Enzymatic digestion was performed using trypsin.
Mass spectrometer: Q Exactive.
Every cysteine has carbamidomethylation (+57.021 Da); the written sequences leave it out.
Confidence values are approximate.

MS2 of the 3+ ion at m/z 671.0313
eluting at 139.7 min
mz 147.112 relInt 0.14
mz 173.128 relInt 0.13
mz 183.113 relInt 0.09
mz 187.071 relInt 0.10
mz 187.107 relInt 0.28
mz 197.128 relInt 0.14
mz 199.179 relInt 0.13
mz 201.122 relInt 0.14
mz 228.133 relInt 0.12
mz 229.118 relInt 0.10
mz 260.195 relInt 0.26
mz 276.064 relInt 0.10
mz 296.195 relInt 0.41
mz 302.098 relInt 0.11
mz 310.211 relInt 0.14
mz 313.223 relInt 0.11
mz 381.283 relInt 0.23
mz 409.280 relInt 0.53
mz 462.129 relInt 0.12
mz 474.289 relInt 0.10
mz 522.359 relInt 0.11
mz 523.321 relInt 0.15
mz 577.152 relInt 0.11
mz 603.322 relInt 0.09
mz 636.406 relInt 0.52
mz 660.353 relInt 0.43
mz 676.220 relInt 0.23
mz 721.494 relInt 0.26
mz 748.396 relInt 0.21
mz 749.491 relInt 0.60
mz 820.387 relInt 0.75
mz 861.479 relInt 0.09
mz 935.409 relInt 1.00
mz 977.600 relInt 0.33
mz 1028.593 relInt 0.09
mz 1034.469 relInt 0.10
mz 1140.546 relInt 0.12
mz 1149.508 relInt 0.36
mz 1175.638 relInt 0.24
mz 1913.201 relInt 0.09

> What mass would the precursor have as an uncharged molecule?
2010.072 Da; that is (m/z − 1.00728) times 3.

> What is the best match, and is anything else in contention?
{"LPVVIGGLLDVDCGEDVIK": 0.99}

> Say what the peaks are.
y1	147.112
y2	260.195
y4	474.289
y6	660.353
y7	820.387
y8	935.409
y9	1034.469
y10	1149.508
b3	310.211
b4	409.280
b5	522.359
b7	636.406
b8	749.491
b10	977.600
a4	381.283
a8	721.494
internal GE	187.071
internal PV	197.128
internal LD-28	201.122
internal IGG	228.133
internal LD	229.118
internal DC	276.064
internal PVV	296.195
internal GED	302.098
internal DCGE	462.129
internal PVVIGG	523.321

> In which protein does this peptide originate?
Clathrin heavy chain (MEDL_5852, A0A8S3Q3R5), residues 818 to 836.

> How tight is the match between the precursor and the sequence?
+0.7 ppm, based on a calculated m/z of 671.0309.

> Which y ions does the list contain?
y1, y2, y4, y6, y7, y8, y9 and y10.